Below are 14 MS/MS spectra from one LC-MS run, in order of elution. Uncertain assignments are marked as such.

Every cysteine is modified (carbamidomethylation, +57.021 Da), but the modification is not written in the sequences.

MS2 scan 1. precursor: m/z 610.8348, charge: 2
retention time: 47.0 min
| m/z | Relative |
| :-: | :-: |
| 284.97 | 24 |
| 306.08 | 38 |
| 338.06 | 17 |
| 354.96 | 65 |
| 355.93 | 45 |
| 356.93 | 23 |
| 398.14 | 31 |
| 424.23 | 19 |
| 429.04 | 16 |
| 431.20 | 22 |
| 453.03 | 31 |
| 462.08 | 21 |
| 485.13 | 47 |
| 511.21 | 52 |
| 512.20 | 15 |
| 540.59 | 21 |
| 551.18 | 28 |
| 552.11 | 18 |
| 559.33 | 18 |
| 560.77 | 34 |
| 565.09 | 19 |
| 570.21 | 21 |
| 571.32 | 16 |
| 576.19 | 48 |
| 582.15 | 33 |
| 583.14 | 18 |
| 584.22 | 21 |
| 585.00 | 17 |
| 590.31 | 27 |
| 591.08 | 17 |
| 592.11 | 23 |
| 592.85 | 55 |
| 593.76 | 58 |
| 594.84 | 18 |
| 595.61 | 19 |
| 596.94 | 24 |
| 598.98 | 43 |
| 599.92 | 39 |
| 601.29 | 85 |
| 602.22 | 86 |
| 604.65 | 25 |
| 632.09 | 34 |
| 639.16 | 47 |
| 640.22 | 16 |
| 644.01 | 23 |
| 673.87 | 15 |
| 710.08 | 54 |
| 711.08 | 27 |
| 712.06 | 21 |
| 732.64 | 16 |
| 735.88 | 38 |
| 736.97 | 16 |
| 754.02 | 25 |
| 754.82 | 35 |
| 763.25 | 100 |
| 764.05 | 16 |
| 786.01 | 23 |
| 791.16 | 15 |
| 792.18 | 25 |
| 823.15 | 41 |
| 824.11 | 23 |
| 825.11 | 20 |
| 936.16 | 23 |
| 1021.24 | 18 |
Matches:
  ANVIIASVDYR (0.99)
Calculated mass: 1219.6561 Da
Precursor mass error: -0.9 ppm
Ion assignments:
338.06  y2
453.03  y3
639.16  y5
710.08  y6
823.15  y7
284.97  b3
398.14  b4
511.21  b5
582.15  b6
565.09  b6-NH3
512.20  b5 isotope
640.22  y5 isotope
711.08  y6 isotope
824.11  y7 isotope

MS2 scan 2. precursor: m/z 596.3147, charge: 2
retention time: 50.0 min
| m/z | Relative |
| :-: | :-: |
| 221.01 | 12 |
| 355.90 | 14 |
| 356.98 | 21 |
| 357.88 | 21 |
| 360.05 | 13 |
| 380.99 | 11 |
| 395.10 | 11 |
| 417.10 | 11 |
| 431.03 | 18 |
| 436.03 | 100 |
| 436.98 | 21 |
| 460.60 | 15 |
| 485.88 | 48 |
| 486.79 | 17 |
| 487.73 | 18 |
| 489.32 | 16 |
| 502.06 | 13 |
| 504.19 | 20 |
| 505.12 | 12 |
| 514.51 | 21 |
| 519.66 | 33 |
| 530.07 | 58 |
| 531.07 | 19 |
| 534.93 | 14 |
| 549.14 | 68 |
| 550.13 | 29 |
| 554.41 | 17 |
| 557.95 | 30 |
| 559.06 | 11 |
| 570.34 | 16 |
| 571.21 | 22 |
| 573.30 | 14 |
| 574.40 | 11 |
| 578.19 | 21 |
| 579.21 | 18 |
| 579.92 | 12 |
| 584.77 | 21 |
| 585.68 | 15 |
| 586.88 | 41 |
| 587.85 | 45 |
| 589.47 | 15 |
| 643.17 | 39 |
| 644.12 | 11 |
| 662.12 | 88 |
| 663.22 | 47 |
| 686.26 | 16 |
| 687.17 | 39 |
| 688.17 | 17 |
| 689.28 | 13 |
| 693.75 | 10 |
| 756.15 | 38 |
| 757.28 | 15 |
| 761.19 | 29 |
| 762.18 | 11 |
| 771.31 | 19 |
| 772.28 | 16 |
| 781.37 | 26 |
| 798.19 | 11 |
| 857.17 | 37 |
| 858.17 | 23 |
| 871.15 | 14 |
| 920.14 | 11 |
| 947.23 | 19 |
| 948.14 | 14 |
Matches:
  MLDAVLINM(ox)R (0.65)
  MLDAVLLNM(ox)R (0.30)
The sequence fits with Ile and with Leu.
Ion assignments under the best match:
436.03  y3
549.14  y4
662.12  y5
761.19  y6
947.23  y8
360.05  b3
431.03  b4
530.07  b5
643.17  b6
756.15  b7
586.88  precursor-H2O 2+
436.98  y3 isotope
550.13  y4 isotope
644.12  b6 isotope
663.22  y5 isotope
757.28  b7 isotope
762.18  y6 isotope
948.14  y8 isotope

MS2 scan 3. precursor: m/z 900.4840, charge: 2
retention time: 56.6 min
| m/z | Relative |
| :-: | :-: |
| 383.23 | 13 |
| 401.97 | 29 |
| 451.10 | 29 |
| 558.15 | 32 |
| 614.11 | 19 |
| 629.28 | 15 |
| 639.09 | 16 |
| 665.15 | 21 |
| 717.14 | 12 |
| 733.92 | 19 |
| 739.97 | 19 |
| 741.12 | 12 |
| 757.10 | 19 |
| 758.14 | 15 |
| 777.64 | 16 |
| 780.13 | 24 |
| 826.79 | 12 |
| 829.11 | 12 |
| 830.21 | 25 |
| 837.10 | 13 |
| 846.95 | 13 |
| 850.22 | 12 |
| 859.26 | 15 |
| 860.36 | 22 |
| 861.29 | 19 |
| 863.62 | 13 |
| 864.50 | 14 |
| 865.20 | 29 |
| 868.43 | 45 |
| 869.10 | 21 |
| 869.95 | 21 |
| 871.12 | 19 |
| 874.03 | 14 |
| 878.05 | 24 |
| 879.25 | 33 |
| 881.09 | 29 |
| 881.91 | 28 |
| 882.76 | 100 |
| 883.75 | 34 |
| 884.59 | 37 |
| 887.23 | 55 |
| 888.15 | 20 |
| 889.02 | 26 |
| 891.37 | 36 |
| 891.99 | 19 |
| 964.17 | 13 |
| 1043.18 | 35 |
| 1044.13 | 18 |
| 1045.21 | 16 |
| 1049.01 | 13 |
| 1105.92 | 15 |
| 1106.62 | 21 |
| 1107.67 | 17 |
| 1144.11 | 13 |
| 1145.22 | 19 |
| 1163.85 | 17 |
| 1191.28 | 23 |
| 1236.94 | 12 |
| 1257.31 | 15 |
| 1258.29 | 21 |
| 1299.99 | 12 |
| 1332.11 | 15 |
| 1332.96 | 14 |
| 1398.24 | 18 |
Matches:
  NSDLILTGVGNSAGVAGVR (0.99)
Calculated mass: 1798.9537 Da
Precursor mass error: -0.2 ppm
Ion assignments:
558.15  y6
830.21  y9
887.23  y10
1043.18  y12
757.10  b7
639.09  b6-NH3
401.97  y4 or a4
629.28  y7 or y14 2+
891.37  precursor-H2O 2+
888.15  y10 isotope
1044.13  y12 isotope

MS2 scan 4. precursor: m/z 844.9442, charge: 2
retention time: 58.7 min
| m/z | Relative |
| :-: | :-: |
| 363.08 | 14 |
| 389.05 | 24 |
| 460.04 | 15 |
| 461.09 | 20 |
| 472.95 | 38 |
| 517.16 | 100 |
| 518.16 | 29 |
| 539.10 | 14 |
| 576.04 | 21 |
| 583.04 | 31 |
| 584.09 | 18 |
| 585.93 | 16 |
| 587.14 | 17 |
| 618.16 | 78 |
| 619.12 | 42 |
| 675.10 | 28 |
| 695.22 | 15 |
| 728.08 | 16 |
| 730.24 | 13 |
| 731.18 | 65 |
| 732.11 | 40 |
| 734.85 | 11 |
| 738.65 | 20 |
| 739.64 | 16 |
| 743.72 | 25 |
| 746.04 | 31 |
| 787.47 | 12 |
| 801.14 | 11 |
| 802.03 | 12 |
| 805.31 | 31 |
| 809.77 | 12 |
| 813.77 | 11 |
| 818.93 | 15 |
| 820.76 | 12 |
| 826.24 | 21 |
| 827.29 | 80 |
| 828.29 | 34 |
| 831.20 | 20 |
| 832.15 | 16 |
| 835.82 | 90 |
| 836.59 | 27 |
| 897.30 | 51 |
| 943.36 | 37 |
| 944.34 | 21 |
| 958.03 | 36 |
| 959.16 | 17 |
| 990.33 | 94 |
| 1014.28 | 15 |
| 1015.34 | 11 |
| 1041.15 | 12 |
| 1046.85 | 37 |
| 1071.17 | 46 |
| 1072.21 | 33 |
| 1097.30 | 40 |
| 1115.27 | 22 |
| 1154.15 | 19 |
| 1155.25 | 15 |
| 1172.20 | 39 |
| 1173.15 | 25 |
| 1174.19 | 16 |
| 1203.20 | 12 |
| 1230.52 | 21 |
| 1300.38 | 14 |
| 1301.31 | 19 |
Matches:
  DSQGADTAVLLTGATIR (0.99)
Calculated mass: 1687.8741 Da
Precursor mass error: -0.1 ppm
Ion assignments:
389.05  y3
460.04  y4
517.16  y5
618.16  y6
731.18  y7
943.36  y9
1014.28  y10
1115.27  y11
1230.52  y12
1301.31  y13
743.72  y15 2+
787.47  y16 2+
675.10  b7
746.04  b8
958.03  b10
1071.17  b11
1172.20  b12
1300.38  b14
826.24  y8-H2O
728.08  b8-H2O
835.82  precursor-H2O 2+
518.16  y5 isotope
619.12  y6 isotope
732.11  y7 isotope
944.34  y9 isotope
959.16  b10 isotope
1015.34  y10 isotope
1072.21  b11 isotope
1173.15  b12 isotope

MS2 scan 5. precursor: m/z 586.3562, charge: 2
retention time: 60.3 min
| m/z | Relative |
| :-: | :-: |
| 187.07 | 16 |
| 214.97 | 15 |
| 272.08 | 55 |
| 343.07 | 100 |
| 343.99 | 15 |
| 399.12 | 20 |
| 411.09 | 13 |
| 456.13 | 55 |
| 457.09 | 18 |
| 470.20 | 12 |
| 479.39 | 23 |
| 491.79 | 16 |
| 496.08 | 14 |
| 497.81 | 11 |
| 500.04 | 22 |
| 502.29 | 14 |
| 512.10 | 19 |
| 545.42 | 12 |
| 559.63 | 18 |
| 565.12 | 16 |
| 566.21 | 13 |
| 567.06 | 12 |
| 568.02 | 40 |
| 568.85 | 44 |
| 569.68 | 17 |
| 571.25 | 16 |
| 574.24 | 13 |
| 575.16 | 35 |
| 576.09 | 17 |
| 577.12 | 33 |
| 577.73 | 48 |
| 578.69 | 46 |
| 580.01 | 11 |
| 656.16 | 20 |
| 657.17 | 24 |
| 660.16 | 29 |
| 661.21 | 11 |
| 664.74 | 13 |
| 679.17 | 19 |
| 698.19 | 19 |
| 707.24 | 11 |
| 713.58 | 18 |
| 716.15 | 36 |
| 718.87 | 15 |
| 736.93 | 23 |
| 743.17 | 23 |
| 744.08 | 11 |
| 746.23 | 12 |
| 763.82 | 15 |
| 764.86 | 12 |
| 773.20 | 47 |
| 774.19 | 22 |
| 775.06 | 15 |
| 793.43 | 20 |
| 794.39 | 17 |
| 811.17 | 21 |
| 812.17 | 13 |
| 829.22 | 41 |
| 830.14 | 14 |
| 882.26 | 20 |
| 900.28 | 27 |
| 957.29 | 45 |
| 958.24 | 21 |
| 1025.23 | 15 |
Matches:
  TITLSSIIAPR (0.99)
Calculated mass: 1170.6972 Da
Precursor mass error: +0.5 ppm
Ion assignments:
272.08  y2
343.07  y3
456.13  y4
656.16  y6
743.17  y7
957.29  y9
214.97  b2
716.15  b7
829.22  b8
900.28  b9
411.09  b4-H2O
698.19  b7-H2O
811.17  b8-H2O
882.26  b9-H2O
577.12  precursor-H2O 2+
457.09  y4 isotope
744.08  y7 isotope
812.17  b8-H2O isotope
830.14  b8 isotope
958.24  y9 isotope

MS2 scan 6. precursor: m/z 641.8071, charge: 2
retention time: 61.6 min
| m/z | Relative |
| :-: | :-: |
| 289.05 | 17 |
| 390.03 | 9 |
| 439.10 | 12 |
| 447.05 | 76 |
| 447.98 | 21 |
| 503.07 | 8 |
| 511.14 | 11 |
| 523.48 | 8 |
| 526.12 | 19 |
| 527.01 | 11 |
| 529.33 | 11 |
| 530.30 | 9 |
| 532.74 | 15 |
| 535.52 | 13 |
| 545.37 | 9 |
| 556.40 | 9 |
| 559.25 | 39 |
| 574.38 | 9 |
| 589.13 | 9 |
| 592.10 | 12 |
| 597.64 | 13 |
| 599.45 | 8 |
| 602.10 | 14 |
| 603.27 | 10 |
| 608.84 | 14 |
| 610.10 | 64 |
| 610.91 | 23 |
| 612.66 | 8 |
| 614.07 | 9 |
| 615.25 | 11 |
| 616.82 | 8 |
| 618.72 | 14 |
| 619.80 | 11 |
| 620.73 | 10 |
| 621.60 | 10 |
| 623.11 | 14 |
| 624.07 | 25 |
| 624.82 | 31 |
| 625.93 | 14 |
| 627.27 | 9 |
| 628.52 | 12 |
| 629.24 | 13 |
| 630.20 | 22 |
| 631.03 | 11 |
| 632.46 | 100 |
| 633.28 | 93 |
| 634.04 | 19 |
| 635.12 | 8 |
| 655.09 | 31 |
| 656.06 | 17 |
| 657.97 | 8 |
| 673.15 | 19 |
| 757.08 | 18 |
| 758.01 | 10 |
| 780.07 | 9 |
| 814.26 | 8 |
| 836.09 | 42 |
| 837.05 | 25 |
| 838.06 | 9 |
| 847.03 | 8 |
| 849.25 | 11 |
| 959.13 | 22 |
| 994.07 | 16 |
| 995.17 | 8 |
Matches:
  (pyro)-QLVDSFYGTNR (0.99)
Calculated mass: 1281.5990 Da
Precursor mass error: +0.5 ppm
Ion assignments:
289.05  y2
390.03  y3
447.05  y4
610.10  y5
757.08  y6
959.13  y8
439.10  b4
526.12  b5
673.15  b6
836.09  b7
655.09  b6-H2O
632.46  precursor-H2O 2+
447.98  y4 isotope
610.91  y5 isotope
656.06  b6-H2O isotope
758.01  y6 isotope
837.05  b7 isotope

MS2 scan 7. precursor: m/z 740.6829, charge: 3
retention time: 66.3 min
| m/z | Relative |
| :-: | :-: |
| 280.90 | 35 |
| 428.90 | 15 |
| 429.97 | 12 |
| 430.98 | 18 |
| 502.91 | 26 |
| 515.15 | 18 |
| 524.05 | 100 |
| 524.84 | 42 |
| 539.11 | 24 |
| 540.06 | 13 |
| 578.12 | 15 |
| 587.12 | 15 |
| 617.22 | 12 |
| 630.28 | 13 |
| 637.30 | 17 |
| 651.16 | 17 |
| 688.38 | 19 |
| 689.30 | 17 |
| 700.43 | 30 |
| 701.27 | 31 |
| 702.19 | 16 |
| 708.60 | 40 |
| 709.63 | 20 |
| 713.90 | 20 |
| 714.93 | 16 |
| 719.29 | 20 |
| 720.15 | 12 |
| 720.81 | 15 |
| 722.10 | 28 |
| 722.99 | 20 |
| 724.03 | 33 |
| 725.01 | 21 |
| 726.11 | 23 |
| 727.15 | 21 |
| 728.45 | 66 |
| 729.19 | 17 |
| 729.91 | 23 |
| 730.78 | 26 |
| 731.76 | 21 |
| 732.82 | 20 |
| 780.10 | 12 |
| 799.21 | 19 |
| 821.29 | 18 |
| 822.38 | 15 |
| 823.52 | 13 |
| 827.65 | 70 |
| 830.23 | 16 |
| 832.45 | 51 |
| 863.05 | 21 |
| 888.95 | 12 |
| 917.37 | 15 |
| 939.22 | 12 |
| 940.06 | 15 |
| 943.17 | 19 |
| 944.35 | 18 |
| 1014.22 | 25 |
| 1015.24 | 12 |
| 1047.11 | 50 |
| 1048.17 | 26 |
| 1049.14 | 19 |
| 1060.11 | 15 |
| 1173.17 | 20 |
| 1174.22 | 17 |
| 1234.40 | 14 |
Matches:
  DNLTLWTTDIPEDGADTSQK (0.90)
Calculated mass: 2219.0230 Da
Precursor mass error: +1.7 ppm
Ion assignments:
821.29  y8
524.05  y10 2+
832.45  y15 2+
888.95  y16 2+
700.43  b12 2+

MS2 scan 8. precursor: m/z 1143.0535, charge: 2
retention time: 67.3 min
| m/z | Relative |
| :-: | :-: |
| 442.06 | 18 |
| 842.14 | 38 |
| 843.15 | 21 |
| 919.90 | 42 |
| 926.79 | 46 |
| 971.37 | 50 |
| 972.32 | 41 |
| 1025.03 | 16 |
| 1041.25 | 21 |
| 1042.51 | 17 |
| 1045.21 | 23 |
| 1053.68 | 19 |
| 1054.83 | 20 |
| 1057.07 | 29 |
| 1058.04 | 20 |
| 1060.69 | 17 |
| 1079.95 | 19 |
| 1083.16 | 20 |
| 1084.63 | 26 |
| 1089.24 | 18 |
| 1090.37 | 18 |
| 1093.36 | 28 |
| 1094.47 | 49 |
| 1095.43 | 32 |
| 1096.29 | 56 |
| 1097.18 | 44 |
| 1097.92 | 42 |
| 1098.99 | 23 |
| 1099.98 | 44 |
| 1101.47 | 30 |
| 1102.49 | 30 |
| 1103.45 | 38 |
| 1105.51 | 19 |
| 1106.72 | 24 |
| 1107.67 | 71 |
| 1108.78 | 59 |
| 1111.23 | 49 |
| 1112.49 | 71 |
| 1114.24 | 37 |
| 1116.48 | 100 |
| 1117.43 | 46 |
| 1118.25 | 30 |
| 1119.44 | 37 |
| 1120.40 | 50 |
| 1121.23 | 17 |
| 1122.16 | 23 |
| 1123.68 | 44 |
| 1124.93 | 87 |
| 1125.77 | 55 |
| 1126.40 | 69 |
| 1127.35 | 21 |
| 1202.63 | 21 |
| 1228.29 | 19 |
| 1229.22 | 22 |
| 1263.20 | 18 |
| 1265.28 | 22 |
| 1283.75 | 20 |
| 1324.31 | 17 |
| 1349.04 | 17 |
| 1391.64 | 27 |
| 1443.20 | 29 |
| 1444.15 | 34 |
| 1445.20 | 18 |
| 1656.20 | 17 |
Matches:
  LGFDEAFNYKEEPDLDAALK (0.90)
Calculated mass: 2284.0899 Da
Precursor mass error: +1.1 ppm
Ion assignments:
971.37  y9
1391.64  y12

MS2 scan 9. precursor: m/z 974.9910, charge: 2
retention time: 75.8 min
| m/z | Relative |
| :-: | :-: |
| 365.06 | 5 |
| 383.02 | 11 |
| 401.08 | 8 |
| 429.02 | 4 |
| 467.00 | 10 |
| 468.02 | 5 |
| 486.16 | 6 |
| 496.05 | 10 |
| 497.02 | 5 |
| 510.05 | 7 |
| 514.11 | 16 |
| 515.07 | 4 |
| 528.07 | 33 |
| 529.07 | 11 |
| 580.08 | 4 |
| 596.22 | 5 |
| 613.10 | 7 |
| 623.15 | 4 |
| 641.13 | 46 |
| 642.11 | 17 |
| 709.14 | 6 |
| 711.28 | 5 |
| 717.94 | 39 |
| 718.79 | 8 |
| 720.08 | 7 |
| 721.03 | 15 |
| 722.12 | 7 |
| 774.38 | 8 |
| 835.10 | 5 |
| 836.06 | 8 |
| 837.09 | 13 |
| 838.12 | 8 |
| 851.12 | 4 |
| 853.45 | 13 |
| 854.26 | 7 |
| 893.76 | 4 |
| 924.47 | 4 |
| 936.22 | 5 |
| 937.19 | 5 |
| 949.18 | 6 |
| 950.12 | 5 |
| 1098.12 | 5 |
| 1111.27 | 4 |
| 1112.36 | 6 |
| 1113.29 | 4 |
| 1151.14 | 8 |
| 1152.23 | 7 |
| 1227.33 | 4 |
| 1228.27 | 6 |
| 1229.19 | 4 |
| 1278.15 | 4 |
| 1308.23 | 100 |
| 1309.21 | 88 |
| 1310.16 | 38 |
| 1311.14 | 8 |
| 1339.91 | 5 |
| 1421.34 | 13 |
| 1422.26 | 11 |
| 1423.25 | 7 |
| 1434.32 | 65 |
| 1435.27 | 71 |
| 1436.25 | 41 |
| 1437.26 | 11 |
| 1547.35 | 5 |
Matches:
  ADIEVIPIDYVNTAMER (0.90)
Calculated mass: 1947.9612 Da
Precursor mass error: +3.2 ppm
Ion assignments:
721.03  y6
1308.23  y11
1421.34  y12
711.28  y12 2+
429.02  b4
528.07  b5
641.13  b6
851.12  b8
1228.27  b11
510.05  b5-H2O
623.15  b6-H2O
720.08  b7-H2O
1111.27  b10-H2O
401.08  a4
613.10  a6
529.07  b5 isotope
642.11  b6 isotope
722.12  y6 isotope
1229.19  b11 isotope
1309.21  y11 isotope
1422.26  y12 isotope

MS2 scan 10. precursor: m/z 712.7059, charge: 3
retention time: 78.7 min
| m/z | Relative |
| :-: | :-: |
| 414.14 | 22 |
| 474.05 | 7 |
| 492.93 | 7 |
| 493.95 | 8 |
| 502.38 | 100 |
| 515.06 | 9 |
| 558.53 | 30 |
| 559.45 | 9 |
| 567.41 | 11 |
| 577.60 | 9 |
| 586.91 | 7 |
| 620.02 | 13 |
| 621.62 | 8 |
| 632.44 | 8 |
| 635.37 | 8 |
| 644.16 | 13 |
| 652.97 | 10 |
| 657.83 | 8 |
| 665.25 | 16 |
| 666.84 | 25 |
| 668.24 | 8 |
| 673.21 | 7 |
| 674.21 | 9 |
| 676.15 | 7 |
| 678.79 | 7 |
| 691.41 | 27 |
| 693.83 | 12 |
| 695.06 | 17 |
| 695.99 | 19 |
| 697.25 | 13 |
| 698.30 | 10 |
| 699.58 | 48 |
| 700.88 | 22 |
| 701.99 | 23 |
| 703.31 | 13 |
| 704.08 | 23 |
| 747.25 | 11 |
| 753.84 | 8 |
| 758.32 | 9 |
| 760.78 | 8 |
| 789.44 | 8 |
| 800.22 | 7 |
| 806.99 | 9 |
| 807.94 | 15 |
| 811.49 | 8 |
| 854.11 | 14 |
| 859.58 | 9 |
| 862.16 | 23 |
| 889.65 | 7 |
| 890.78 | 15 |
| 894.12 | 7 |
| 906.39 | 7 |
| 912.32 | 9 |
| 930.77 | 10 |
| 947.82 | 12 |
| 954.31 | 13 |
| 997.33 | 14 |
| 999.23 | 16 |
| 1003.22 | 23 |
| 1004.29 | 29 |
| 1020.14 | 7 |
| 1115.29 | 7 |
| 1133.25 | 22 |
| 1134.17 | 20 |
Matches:
  VIWGFGDGSTLPVYETPIGK (0.90)
Calculated mass: 2135.0939 Da
Precursor mass error: +0.9 ppm
Ion assignments:
414.14  y4
515.06  y5
644.16  y6
906.39  y8
1003.22  y9
502.38  y9 2+
652.97  y12 2+
1020.14  b10
1133.25  b11
567.41  b11 2+
665.25  b13 2+
811.49  b15 2+
1115.29  b11-H2O
1134.17  b11 isotope

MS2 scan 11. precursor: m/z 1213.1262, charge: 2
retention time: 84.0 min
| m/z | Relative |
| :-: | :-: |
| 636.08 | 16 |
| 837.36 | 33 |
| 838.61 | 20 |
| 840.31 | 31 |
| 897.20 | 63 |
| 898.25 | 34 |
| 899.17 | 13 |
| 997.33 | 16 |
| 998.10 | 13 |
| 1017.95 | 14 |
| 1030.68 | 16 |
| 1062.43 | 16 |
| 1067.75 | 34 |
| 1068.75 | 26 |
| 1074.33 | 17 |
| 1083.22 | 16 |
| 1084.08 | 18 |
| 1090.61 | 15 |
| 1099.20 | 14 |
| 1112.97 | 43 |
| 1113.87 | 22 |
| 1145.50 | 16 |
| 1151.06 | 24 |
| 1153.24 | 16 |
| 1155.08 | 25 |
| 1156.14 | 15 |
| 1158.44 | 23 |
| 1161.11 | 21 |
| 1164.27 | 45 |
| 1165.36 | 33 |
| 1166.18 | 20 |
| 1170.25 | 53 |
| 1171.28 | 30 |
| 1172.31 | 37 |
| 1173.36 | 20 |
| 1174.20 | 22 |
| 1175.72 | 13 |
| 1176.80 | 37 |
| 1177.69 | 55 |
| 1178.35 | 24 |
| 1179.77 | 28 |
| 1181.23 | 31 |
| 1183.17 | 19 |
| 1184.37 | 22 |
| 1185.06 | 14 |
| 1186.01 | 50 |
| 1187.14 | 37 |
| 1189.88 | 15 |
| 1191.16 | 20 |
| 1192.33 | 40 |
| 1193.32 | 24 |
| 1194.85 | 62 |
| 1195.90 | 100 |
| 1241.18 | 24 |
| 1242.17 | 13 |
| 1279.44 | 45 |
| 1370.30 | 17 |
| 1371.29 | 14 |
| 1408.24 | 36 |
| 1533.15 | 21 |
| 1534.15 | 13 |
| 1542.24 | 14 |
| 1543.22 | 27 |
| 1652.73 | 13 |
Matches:
  ISPDPIFLTAEASSVGGFYAINR (0.90)
Calculated mass: 2424.2325 Da
Precursor mass error: +2.2 ppm
Ion assignments:
636.08  y5
840.31  y7
897.20  y8
1083.22  y10
1170.25  y11
1370.30  y13
1112.97  y21 2+
1184.37  b11
898.25  y8 isotope
1171.28  y11 isotope
1371.29  y13 isotope

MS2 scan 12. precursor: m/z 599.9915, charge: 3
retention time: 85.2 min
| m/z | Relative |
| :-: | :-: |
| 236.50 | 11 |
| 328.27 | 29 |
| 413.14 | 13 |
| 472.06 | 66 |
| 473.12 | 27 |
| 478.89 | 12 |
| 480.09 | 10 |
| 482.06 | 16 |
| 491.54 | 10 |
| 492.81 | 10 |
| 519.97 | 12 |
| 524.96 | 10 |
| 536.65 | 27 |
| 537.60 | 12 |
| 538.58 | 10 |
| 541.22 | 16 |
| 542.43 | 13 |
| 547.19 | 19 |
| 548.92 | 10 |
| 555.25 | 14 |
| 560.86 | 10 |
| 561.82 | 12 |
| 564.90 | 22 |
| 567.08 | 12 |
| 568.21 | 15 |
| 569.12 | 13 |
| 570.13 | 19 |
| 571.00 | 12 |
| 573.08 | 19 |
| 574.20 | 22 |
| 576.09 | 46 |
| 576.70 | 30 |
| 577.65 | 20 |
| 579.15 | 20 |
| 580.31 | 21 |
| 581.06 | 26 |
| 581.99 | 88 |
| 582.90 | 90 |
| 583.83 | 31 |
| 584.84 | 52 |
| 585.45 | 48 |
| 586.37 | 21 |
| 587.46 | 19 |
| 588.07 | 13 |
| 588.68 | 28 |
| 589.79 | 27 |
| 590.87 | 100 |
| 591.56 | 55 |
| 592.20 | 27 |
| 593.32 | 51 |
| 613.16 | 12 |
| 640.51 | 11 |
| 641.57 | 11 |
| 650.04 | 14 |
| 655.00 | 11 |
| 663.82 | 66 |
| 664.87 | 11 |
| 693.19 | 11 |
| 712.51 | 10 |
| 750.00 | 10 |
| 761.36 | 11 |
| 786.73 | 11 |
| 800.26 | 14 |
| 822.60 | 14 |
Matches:
  ADLLSIIEEDNIPSLR (0.90)
Calculated mass: 1796.9520 Da
Precursor mass error: +0.4 ppm
Ion assignments:
585.45  y5
593.32  y10 2+
650.04  y11 2+
750.00  y13 2+
413.14  b4
492.81  b9 2+
663.82  b12 2+
712.51  b13 2+
472.06  y4 or y8 2+
586.37  y5 isotope

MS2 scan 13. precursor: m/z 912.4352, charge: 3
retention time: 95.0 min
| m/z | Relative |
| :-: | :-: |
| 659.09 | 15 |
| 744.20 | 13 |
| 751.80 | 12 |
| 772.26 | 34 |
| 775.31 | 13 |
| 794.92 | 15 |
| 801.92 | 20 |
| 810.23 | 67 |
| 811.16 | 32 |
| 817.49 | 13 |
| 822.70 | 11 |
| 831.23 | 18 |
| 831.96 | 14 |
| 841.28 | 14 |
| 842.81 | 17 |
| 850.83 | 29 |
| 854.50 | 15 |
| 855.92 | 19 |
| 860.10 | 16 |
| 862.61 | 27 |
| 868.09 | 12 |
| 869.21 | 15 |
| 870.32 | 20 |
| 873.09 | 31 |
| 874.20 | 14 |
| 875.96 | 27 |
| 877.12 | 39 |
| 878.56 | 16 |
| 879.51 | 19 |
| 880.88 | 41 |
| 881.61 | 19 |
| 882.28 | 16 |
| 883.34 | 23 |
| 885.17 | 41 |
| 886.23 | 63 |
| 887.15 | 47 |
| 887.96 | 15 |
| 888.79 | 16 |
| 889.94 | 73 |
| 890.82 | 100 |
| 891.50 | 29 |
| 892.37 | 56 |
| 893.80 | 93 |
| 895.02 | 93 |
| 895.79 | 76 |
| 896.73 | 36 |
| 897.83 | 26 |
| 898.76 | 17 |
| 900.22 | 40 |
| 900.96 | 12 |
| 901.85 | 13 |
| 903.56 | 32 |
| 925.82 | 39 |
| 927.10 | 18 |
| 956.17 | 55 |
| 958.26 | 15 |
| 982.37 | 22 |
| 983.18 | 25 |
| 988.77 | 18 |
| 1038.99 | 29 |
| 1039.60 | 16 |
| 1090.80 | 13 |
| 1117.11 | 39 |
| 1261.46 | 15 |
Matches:
  (ac)-MESIGVLLACPM(ox)NPYLEDQLNNR (0.90)
Calculated mass: 2734.2765 Da
Precursor mass error: +2.7 ppm
Ion assignments:
1261.46  y10
810.23  y13 2+
890.82  y14 2+
925.82  y15 2+
982.37  y16 2+
1038.99  y17 2+
1117.11  y19 2+
659.09  b6
772.26  b7
885.17  b8
956.17  b9
988.77  b17 2+

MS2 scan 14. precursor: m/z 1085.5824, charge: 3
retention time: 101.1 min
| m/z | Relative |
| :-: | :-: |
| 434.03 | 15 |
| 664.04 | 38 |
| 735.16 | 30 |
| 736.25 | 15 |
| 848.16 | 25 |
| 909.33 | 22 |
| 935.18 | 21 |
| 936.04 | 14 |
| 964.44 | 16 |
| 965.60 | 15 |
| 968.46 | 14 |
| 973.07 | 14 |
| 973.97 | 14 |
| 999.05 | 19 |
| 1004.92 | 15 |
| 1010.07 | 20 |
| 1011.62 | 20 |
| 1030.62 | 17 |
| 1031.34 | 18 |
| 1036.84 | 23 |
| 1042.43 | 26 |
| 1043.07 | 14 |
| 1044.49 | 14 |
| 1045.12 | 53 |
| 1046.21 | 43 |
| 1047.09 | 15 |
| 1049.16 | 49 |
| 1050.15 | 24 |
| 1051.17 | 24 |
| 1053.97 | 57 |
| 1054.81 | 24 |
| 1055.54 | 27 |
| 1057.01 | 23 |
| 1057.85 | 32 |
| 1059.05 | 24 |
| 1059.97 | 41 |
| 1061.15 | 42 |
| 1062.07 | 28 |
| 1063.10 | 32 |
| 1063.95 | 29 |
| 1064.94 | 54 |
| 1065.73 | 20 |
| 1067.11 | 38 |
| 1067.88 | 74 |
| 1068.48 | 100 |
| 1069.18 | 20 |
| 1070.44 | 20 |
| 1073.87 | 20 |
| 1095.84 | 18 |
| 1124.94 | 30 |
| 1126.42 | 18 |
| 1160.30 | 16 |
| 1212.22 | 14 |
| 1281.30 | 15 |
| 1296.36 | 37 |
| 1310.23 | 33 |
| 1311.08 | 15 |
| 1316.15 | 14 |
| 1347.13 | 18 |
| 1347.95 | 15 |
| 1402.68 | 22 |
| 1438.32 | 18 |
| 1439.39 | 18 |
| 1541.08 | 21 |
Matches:
  GQITNILEENVVQPLLVSTSAISLATECVR (0.60)
  another sequence or form (0.40)
Ion assignments:
434.03  y3
664.04  y5
735.16  y6
848.16  y7
935.18  y8
909.33  y17 2+
973.07  y18 2+
1310.23  b12
1068.48  b20 2+
1160.30  b22 2+
1296.36  b25 2+
1541.08  b29 2+
1031.34  y9-NH3
736.25  y6 isotope
936.04  y8 isotope
1311.08  b12 isotope

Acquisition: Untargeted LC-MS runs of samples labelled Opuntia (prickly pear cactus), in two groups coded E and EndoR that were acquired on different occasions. The peptides result from digestion with trypsin. Fragmentation type: CID. The fragment scans are low resolution (about ±0.5 m/z).